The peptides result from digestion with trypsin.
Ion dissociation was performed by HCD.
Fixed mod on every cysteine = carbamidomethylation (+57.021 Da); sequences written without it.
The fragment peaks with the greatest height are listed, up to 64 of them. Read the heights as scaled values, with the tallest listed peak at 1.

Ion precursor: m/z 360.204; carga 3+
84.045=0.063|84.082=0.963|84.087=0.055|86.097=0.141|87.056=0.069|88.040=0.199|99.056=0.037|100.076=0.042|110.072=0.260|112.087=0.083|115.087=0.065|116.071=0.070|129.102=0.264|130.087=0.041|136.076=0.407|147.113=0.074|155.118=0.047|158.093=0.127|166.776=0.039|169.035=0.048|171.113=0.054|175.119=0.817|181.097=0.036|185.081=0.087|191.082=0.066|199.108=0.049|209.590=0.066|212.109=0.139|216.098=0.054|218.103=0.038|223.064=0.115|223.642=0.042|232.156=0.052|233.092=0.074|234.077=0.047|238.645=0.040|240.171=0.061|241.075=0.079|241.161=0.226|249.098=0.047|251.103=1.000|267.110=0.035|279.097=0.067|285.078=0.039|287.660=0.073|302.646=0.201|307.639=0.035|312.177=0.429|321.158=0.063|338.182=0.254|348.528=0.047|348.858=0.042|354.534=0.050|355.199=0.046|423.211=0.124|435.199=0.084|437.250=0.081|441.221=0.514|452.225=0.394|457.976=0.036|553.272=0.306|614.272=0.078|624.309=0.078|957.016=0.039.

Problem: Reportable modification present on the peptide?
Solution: Nope.

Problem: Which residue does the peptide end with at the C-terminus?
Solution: R, arginine.

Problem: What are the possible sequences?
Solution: KKPTATNYR (90%)

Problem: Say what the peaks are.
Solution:
| m/z | ion |
|---|---|
| 175.119 | y1 |
| 338.182 | y2 |
| 452.225 | y3 |
| 553.272 | y4 |
| 624.309 | y5 |
| 129.102 | b2^2+ |
| 158.093 | y1-NH3 |
| 321.158 | y2-NH3 |
| 435.199 | y3-NH3 |
| 218.103 | y3-NH3^2+ |
| 240.171 | b2-NH3 |
| 354.534 | precursor-NH3^3+ |
| 84.082 | Imm-K-NH3 |
| 87.056 | Imm-N |
| 112.087 | Imm-R-NH3 |
| 136.076 | Imm-Y |

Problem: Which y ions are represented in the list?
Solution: y1, y2, y3, y4 and y5.

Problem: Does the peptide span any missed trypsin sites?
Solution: Yes: after K1 (1 in all).

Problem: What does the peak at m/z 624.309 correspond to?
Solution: At m/z 624.309: y5, corresponding to the last 5 residues (ATNYR), charge 1+.